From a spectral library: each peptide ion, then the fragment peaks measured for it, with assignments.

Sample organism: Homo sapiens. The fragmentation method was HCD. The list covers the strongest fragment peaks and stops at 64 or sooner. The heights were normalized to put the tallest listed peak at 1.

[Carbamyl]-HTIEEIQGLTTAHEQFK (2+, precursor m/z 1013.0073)
1844.939,0.17[y16] 1744.905,0.20 1743.885,0.17[y15] 1630.804,0.35[y14] 1613.788,0.20[y14-NH3] 1501.764,0.30[y13] 1372.719,0.32[y12] 1259.638,0.31[y11]
1242.615,0.55[y11-NH3] 1241.624,0.17[y11-H2O] 1131.579,0.78[y10] 992.008,0.17 982.496,0.22 961.473,0.44[y8] 951.492,0.17 860.427,0.37[y7]
851.424,0.18 838.407,0.22 759.379,0.33[y6] 749.346,0.24 723.367,0.18 710.347,0.22 688.341,0.99[y5] 670.339,0.14
653.288,0.55[b5] 636.262,1.00 610.283,0.31 608.271,0.15 592.273,0.18 551.283,0.46[y4] 533.272,0.18[y4-H2O] 524.246,0.37[b4]
507.219,0.62 481.240,0.32[y8^2] 473.226,0.14[internal TIEE] 463.232,0.14 422.240,0.19[y3] 405.213,0.25[y3-NH3] 404.230,0.14[y3-H2O] 395.203,0.24[b3]
395.168,0.18[internal HEQ] 378.178,0.22 377.193,0.32[b3-H2O] 377.157,0.17[internal HEQ-H2O] 372.177,0.17[internal IEE] 352.199,0.13 350.182,0.57 334.188,0.16
334.151,0.66 306.156,0.62 294.182,0.16[y2] 287.171,0.48 282.120,0.92[b2] 270.145,0.18 265.093,0.29 264.109,0.54[b2-H2O]
244.165,0.22 239.114,0.84 221.103,0.26 187.145,0.15 181.072,0.79[b1] 153.077,0.58[a1] 147.113,0.13[y1] 129.102,0.16[y1-H2O]
Conf.: 99%

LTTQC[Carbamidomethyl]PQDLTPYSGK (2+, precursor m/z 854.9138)
1265.578,0.28[y11] 1248.551,0.04[y11-NH3] 1105.553,0.89[y10] 1090.527,0.09 1087.532,0.04[y10-H2O] 1003.497,0.04 944.398,0.04 880.437,0.08[y8]
845.383,0.03 774.348,0.04 765.412,0.13[y7] 715.305,0.04 697.324,0.03[y12^2] 687.385,0.03 652.330,0.20[y6] 634.308,0.03
633.293,0.19[y11^2] 618.288,0.11 604.274,0.09[b5] 586.261,0.05[b5-H2O] 584.375,0.04 568.250,0.03 555.274,0.03[internal PQDLT] 551.283,1.00[y5]
533.272,0.09[y5-H2O] 529.278,0.04 491.195,0.03[internal TTQC[Carbamidomethyl]] 484.234,0.03 461.269,0.05 454.229,0.10[y4] 426.236,0.09[b4-H2O] 408.222,0.03
390.143,0.10[internal TQC[Carbamidomethyl]] 371.206,0.04 357.160,0.04 353.195,0.03 341.144,0.17[internal PQD] 333.214,0.03 298.176,0.09[b3-H2O] 291.167,0.26[y3]
289.095,0.05[internal QC[Carbamidomethyl]] 280.166,0.04 262.141,0.04 261.123,0.04[internal PY] 258.123,0.03 247.140,0.05 230.113,0.26[internal TQ] 226.119,0.08[internal PQ]
215.139,0.12[b2] 212.102,0.04[internal TQ-H2O] 204.134,0.14[y2] 197.129,0.09[b2-H2O] 187.144,0.09[a2] 169.135,0.03 147.113,0.12[y1] 142.123,0.04
136.076,0.04[immonium Y] 133.043,0.04[immonium C(cam)] 130.086,0.05[y1-NH3] 129.102,0.10[y1-H2O] 120.081,0.04 119.082,0.03 115.087,0.03 101.071,0.05[immonium Q]
Conf.: 99%

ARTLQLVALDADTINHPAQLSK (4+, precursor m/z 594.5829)
1223.646,0.05[y11] 1108.612,0.09[y10] 1089.391,0.06 1007.560,0.08[y9] 975.521,0.35 951.452,0.06 894.478,0.26[y8] 877.447,0.05[y8-NH3]
860.484,0.06 853.529,0.29[b8] 852.399,0.10 846.954,0.06[y16^2] 825.534,0.10[a8] 797.416,0.40[y15^2] 788.902,0.05[y15-NH3^2] 788.413,0.05[y15-H2O^2]
782.489,0.27[b7] 780.435,0.11[y7] 762.399,0.27[y14^2+i] 761.895,0.22[y14^2] 755.485,0.05 754.491,0.09[a7] 712.406,0.06 705.356,0.44[y13^2]
696.348,0.06[y13-H2O^2] 683.421,1.00[b6] 655.427,0.29[a6] 647.843,0.25[y12^2] 643.379,0.47[y6] 612.319,0.12[y11^2] 570.337,0.72[b5] 554.809,0.12[y10^2]
542.344,0.10[a5] 541.348,0.05 490.246,0.05 475.290,0.05[y4] 459.306,0.09 442.278,0.12[b4] 429.246,0.07 403.143,0.07
391.748,0.12[b7^2] 357.069,0.07 356.070,0.08 355.070,0.06 347.229,0.08[y3] 345.225,0.05 342.214,0.14[b6^2] 328.217,0.07
300.156,0.11[internal ALD] 297.156,0.07[internal PAQ] 285.672,0.13[b5^2] 234.145,0.18[y2] 229.118,0.08[internal LD] 215.139,0.08[internal TL] 201.124,0.06[internal LS] 187.144,0.29[internal TL-CO]
185.165,0.05 185.129,0.10[internal AL] 157.134,0.19[internal AL-CO] 147.113,0.08[y1] 136.076,0.05 130.087,0.05[y1-NH3] 129.103,0.11[y1-H2O] 120.081,0.05
Conf.: 99%

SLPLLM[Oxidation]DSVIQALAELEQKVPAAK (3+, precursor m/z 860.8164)
1608.916,0.05[y15] 1495.844,0.06[y14] 1367.781,0.09[y13] 1296.748,0.09[y12] 1197.636,0.04 1190.653,0.07[y22^2] 1183.664,0.20[y11] 1112.620,0.14[y10]
1110.618,0.05 1085.582,0.20[b10] 1084.563,0.14 1053.594,0.07 1029.047,0.13[y19^2] 1013.523,0.06 997.047,0.07[y19-CH4SO^2] 983.580,0.13[y9]
955.530,0.13[y18^2] 898.014,0.06[y17^2] 885.469,0.10 870.500,0.16[y8] 804.964,0.09[y15^2] 798.433,0.07 794.108,0.46[y22^3] 772.774,0.06
772.388,0.14 754.380,0.07 741.458,0.10[y7] 727.396,0.05 724.412,0.06 634.845,0.07 613.402,0.07[y6] 599.327,0.12
592.332,0.05[y11^2] 586.288,0.09[internal PLLM[Oxidation]D] 562.254,0.04 542.786,0.29 507.268,0.11 492.296,0.05[y9^2] 485.310,0.12[y5] 471.262,0.08[internal PLLM[Oxidation]]
443.239,0.14 431.158,0.04 411.259,0.07[b4] 393.247,0.07[b4-H2O] 386.238,1.00[y4] 324.227,0.15[internal LPL] 313.186,0.04[internal IQA] 298.174,0.13[b3]
289.185,0.04[y3] 263.069,0.04[internal M[Oxidation]D] 242.149,0.07[internal IQ] 240.133,0.09[internal PAA] 218.148,0.14[y2] 211.143,0.47[internal LP] 201.122,0.14[b2] 200.138,0.04[y2-H2O]
200.102,0.04[internal QA] 183.148,0.46[internal LP-CO] 180.101,0.05 173.128,0.54[a2] 169.096,0.04[internal PA] 147.112,0.11[y1] 130.086,0.05[y1-NH3] 129.102,0.15[y1-H2O]
Conf.: 99%

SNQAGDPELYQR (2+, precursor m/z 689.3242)
1176.570,0.03[y10] 1164.537,0.01 1159.550,0.03[y10-NH3] 1048.507,0.28[y9] 987.484,0.01 977.471,0.37[y8] 920.446,0.07[y7] 805.421,1.00[y6]
788.399,0.03[y6-NH3] 726.351,0.04 708.368,0.02[y5] 680.817,0.03[p-NH3^2] 660.845,0.07 617.300,0.02 580.270,0.04[y10-NH3^2] 579.781,0.07[y10-H2O^2]
579.326,0.12[y4] 573.227,0.03[b6] 556.205,0.03[b6-NH3] 539.174,0.03 538.186,0.01 521.161,0.02 509.993,0.02 466.241,0.11[y3]
441.176,0.02[b5-NH3] 424.145,0.01 406.137,0.01 403.214,0.07[y6^2] 401.178,0.10[b4] 384.151,0.05[b4-NH3] 372.152,0.05[internal QAGD] 367.125,0.03
356.155,0.03 355.127,0.02 354.141,0.06 342.140,0.02 339.131,0.06 330.141,0.17[b3] 313.115,0.13[b3-NH3] 312.130,0.02[b3-H2O]
309.120,0.02 303.178,0.06[y2] 284.010,0.02 253.093,0.02 243.109,0.02[internal NQ] 227.103,0.03[internal PE] 226.082,0.01 219.110,0.04
216.098,0.03 202.083,0.13[b2] 200.103,0.04[internal QA] 185.056,0.03[b2-NH3] 175.119,0.07[y1] 157.061,0.02
Conf.: 99%